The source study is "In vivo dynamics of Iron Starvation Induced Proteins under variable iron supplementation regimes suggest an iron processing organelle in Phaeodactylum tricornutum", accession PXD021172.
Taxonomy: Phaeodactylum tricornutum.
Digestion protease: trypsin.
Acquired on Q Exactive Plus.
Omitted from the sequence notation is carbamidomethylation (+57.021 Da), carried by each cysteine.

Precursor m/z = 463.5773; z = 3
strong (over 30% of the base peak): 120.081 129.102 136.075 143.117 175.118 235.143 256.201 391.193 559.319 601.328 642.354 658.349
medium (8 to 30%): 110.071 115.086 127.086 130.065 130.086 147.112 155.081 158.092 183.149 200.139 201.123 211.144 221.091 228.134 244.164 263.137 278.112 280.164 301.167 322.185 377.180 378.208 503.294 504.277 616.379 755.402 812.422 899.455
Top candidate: VYNLSGPGPITDR [99%]
Molecular formula: C61H97N17O20
Calculated monoisotopic mass: 1387.7096 Da
Precursor mass error: +0.4 ppm
Bond coverage: 10 of 12
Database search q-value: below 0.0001
Taxon: Phaeodactylum tricornutum
Stretches of unproven order: V1-Y2, T11-D12
Fragment matches: 136.08 (immonium Y), 175.12 (y1), 391.19 (y3), 601.33 (y5), 658.35 (y6), 235.14 (a2), 183.15 (internal PI-CO), 504.28 (y4), 200.14 (internal NL-CO), 301.17 (y5^2+), 899.46 (y9), 278.11 (internal YN), 155.08 (internal GP), 201.12 (internal LS), 755.40 (y7), 812.42 (y8), 127.09 (internal GP-CO), 211.14 (internal PI), 377.18 (b3), 158.09 (y1-NH3), 228.13 (internal NL), 378.21 (y7^2+), 263.14 (b2)